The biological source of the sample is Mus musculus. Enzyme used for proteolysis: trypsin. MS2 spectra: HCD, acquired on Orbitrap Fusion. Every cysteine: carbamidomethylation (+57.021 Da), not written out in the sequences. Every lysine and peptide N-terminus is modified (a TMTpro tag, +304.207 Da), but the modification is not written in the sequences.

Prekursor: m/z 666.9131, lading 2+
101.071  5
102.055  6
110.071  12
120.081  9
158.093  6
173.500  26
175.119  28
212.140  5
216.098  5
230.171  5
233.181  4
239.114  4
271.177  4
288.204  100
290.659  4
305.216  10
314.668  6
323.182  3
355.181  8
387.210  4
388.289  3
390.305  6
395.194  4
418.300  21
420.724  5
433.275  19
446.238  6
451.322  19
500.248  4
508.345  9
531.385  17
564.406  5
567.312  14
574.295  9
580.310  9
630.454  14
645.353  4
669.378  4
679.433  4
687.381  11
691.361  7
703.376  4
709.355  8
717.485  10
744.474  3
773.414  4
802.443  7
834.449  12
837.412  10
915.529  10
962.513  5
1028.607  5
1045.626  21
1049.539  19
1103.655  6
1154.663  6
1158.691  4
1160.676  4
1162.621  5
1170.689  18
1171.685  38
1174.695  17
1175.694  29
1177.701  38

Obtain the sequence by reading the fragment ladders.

The neutral mass is 1331.812 Da for the 2+ precursor at m/z 666.9131.

Reading from the C-terminal end, the y series starts at water plus a proton (19.018):
y1 175.119: +156.101 = R
y2 288.204: +113.085 = L/I
y? 703.376: +415.172 = an unassigned stretch
y? 802.443: +99.067 = V
y? 915.529: +113.086 = L/I
From the final y ion to the full peptide (MH+): 417.29 = L/I with the terminal +304.21

b fragments, read from the N-terminus, starting with one proton (1.007):
b1 418.300: +417.293 = L/I with the terminal +304.21
b2 531.385: +113.085 = L/I
b3 630.454: +99.069 = V
b4 717.485: +87.031 = S
b? 1045.626: +328.141 = an unassigned stretch
Between the last b ion and the whole peptide (MH+ - H2O): 269.18 = a gap that may be L/I + R (this step gives no order)

Combined: LLVS{328.141}LR. These steps give only the mass of each gap. Mass does not tell L from I, so L stands for either.

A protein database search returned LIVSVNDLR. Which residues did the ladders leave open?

328.141: VND, 328.138 by calculation
Whole peptide: calculated 1331.810 Da, measured 1331.812.

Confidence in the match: very strong
Fragment assignments: y1-NH3 158.09, y1 175.12, y2-NH3 271.18, y2 288.20, tag ion 305.22, a1 390.31, b1 418.30, y4-NH3 500.25, b2 531.39, b3 630.45, y6 703.38, b4 717.49, y7 802.44, y8 915.53, b7-NH3 1028.61, b7 1045.63
Another precursor seems to contribute: QM(+15.99)EQISQFLQAAER, 3+, precursor 667.01. Ions: y4 446.24, y5 574.30, b2 580.31, y6 687.38, b3 709.36, y7 834.45, b4 837.41, y8 962.51, y9 1049.54, y10 1162.62